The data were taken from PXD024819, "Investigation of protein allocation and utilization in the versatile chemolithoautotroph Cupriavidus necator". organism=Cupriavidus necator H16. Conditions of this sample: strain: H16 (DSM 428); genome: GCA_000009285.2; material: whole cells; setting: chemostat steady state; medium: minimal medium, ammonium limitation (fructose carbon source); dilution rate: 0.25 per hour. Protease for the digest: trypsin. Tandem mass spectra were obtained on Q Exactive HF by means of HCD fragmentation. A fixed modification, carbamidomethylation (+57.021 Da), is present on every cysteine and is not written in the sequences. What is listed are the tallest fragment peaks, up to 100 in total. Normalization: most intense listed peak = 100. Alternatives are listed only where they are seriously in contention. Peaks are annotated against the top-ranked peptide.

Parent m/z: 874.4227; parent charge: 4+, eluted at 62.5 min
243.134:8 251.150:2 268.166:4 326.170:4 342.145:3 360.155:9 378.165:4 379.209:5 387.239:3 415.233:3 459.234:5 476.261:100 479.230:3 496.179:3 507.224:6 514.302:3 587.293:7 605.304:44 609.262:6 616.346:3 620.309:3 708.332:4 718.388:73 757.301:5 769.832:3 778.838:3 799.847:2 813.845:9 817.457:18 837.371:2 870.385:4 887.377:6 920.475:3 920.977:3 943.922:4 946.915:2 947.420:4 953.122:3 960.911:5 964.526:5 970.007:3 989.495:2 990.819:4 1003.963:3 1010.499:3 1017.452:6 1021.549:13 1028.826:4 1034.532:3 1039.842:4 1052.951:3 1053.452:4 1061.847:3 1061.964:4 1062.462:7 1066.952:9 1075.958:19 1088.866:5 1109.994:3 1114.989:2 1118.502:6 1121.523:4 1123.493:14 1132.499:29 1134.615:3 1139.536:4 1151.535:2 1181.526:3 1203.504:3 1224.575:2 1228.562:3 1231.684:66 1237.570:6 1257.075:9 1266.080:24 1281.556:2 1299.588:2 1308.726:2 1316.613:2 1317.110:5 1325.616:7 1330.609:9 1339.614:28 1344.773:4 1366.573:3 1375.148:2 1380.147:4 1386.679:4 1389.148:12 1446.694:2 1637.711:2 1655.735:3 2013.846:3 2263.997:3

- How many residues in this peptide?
  The peptide is 29 residues long.

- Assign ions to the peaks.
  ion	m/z
y3	379.209
y4	476.261
y5	605.304
y6	718.388
y7	817.457
y8	964.526
y9	1021.549
y11	1231.684
y11²⁺	616.346
y12	1344.773
y16²⁺	920.475
y17²⁺	970.007
y18²⁺	1034.532
y24³⁺	953.122
y25³⁺	990.819
y26³⁺	1039.842
y27³⁺	1088.866
b3	378.165
b8	1010.499
b9	1139.536
b12²⁺	778.838
b13	1655.735
b16	2013.846
b17²⁺	1075.958
b18	2263.997
b18²⁺	1132.499
b20²⁺	1237.570
b21²⁺	1266.080
b22²⁺	1339.614
b23²⁺	1389.148
y4-NH3	459.234
y5-H2O	587.293
b3-H2O	360.155
b4-H2O	507.224
b5-H2O	620.309
b9-H2O	1121.523
b10-H2O	1281.556
b12-H2O²⁺	769.832
b17-H2O²⁺	1066.952
b18-H2O²⁺	1123.493
b20-H2O²⁺	1228.562
b21-H2O²⁺	1257.075
b22-H2O²⁺	1330.609
b23-H2O²⁺	1380.147
int LE	243.134
int HI	251.150
int PLG	268.166
int PLGF	415.233
int NEDH	496.179
int PLGFV	514.302
y16²⁺+i	920.977

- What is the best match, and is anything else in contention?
  ETFFLTRDECQEVNEDHIPLGFVLEPFGR - 99%